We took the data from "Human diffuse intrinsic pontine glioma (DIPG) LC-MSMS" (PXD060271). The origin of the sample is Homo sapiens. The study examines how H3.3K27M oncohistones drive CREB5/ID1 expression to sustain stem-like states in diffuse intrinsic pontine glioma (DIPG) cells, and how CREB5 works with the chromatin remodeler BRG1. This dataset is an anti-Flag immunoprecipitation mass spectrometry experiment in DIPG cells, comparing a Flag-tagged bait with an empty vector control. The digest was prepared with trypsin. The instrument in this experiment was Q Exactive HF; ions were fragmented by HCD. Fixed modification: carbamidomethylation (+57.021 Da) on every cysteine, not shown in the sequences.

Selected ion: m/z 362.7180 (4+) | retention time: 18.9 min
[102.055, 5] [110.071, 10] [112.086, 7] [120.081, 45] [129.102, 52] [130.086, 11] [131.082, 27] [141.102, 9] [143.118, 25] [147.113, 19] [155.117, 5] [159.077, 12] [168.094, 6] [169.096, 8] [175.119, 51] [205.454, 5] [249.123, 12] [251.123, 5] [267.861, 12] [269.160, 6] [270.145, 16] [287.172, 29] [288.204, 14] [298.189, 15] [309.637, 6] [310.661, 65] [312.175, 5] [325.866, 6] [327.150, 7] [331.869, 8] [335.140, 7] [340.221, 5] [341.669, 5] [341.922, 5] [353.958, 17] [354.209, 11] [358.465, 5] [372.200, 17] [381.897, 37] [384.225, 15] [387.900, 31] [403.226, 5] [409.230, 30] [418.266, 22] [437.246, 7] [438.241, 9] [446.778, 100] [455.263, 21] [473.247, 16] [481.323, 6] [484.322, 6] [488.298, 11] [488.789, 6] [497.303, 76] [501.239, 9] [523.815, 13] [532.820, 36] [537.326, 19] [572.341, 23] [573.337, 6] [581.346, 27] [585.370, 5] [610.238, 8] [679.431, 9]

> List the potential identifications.
KSAPATGGVK(me)KPHR (strong)

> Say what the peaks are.
110.071 (imm H) | 112.086 (imm R-NH3) | 131.082 (internal-SA-CO) | 141.102 (internal-AP-CO) | 159.077 (internal-SA) | 169.096 (internal-AP) | 175.119 (y1) | 269.160 (b3-H2O) | 270.145 (b3-NH3) | 287.172 (b3) | 298.189 (y8+++) | 312.175 (y2) | 331.869 (y9+++) | 340.221 (y5++) | 358.465 (prec-NH3++++) | 384.225 (b4) | 387.900 (y11+++) | 409.230 (y3) | 418.266 (y7++) | 437.246 (b5-H2O) | 438.241 (b5-NH3) | 446.778 (y8++) | 455.263 (b5) | 488.298 (y9-H2O++) | 488.789 (y9-NH3++) | 497.303 (y9++) | 523.815 (y10-H2O++) | 532.820 (y10++) | 537.326 (y4) | 572.341 (y11-H2O++) | 581.346 (y11++) | 679.431 (y5)